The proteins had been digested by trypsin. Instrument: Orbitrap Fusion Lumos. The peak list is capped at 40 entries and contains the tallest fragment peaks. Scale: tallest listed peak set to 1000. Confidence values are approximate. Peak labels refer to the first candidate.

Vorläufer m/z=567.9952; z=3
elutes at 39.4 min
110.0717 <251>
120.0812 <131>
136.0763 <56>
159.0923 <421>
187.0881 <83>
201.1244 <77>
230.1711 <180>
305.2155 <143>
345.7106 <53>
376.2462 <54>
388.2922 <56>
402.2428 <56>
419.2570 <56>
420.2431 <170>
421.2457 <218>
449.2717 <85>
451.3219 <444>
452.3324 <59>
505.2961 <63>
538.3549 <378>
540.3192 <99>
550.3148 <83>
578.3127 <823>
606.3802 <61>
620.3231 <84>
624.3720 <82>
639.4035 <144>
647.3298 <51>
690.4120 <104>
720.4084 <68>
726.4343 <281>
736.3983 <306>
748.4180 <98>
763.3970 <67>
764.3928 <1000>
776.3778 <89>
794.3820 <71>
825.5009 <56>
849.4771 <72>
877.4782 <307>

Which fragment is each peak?
451.3219: y1
538.3549: y2
639.4035: y3
726.4343: y4
825.5009: y5
449.2717: b2
578.3127: b3
764.3928: b4
877.4782: b5
550.3148: a3
736.3983: a4
849.4771: a5
159.0923: imm(W)
305.2155: cleaved tag

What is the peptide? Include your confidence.
(tmtpro)-GSEWLVSTSK(tmtpro)
Confidence in the match: 99%